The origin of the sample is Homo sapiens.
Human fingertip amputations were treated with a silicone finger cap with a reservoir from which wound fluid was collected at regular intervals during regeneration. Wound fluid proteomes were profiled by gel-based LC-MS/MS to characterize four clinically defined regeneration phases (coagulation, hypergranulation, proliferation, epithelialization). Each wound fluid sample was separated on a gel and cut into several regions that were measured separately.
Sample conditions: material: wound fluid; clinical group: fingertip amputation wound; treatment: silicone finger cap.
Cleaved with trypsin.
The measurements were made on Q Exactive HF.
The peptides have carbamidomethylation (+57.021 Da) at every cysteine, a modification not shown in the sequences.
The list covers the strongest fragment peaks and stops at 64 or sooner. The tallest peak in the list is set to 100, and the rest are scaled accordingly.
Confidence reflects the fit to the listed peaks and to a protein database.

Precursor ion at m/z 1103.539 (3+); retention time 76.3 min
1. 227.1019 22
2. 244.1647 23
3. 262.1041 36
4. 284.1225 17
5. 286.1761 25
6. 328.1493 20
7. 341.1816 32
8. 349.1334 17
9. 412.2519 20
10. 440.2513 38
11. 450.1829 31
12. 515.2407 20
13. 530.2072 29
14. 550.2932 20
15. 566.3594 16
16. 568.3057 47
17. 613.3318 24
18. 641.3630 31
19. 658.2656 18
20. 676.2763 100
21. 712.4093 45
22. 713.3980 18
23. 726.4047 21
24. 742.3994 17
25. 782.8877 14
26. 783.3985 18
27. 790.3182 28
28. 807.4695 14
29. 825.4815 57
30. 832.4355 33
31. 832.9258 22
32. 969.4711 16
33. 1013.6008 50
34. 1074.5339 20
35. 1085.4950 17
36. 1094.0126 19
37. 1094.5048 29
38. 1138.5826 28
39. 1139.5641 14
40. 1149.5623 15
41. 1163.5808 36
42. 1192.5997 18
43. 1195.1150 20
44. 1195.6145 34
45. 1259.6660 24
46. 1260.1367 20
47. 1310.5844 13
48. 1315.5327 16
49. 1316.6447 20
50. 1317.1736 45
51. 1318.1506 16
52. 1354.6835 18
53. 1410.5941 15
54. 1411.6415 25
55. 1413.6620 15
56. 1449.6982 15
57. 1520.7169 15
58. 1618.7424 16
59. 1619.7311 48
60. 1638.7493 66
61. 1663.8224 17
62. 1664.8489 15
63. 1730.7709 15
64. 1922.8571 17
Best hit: KSPSDVKPLPSPDTDVPLSSVEIENPETSDQ with an M+1 precursor, probability 65%
Neutral mass: 3307.595 Da (M+1 peak)
Interpreted peaks: 262.1041 is y2+ | 328.1493 is int PET | 349.1334 is y3+ | 440.2513 is int DVKP | 450.1829 is y4+ | 515.2407 is b5+ | 530.2072 is int PETSD | 658.2656 is y6-H2O+ | 676.2763 is y6+ | 742.3994 is b7+ | 782.8877 is b15++ | 790.3182 is y7+ | 832.4355 is b16++ | 1138.5826 is b22++ | 1195.1150 is b23++ | 1195.6145 is b23++ M+1 | 1259.6660 is b24++ | 1663.8224 is b16+